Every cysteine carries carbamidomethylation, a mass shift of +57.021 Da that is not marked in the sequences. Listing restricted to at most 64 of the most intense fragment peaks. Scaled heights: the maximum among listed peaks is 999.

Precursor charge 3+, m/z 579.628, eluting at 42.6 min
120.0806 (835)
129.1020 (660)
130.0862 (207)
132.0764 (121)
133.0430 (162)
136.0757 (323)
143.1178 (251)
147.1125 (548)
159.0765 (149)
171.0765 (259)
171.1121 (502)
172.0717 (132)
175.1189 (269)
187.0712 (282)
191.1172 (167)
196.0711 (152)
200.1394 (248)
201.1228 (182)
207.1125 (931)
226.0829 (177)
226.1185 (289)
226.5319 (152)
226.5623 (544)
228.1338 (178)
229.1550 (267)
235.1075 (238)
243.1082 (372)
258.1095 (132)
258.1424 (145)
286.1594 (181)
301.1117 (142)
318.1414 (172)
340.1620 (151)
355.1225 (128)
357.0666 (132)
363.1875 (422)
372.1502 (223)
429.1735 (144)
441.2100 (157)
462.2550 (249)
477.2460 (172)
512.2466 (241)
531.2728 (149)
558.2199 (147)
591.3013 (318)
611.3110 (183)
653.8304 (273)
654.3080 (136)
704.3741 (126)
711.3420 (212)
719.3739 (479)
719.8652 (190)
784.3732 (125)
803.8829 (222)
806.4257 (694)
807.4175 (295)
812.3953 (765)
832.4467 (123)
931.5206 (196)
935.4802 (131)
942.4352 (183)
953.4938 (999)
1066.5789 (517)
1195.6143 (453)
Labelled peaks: 147.1125 (y1) | 363.1875 (y3) | 462.2550 (y4) | 591.3013 (y5) | 806.4257 (y7) | 953.4938 (y8) | 477.2460 (y8^2) | 1066.5789 (y9) | 1195.6143 (y10) | 719.3739 (y12^2) | 812.3953 (y14^2) | 171.1121 (b2) | 784.3732 (b7) | 129.1020 (y1-H2O) | 130.0862 (y1-NH3) | 258.1424 (y2-H2O) | 935.4802 (y8-H2O) | 653.8304 (y11-NH3^2) | 803.8829 (y14-NH3^2) | 143.1178 (a2) | 159.0765 (int(GE-CO)) | 187.0712 (int(GE)) | 207.1125 (int(FS-CO)) | 235.1075 (int(FS)) | 243.1082 (int(NQ)) | 258.1095 (int(QE)) | 301.1117 (int(GEN)) | 372.1502 (int(ENQ)) | 429.1735 (int(GENQ)) | 120.0806 (imm. F)
Peptide call: IGENQEIFSKEVSEK
Reliability: 0.99
Also possible: nothing close
Modified residues: none
Elemental formula: C75H121N19O28
Theoretical neutral mass: 1735.8628 Da
Matched intensity: 63%
Bond coverage: 11 of 14
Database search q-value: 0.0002
Species: Fervidobacterium changbaicum
Observed mass: 1735.862 Da
Residues whose order the peaks leave open: N4-Q5, S9-K10, S13-E14

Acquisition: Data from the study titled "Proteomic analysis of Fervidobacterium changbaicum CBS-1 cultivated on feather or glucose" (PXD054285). Sample: Fervidobacterium changbaicum. Experimental condition: strain: CBS-1; genome: CP026721. Digestion of the proteins employed trypsin. Source instrument: Orbitrap Exploris 480.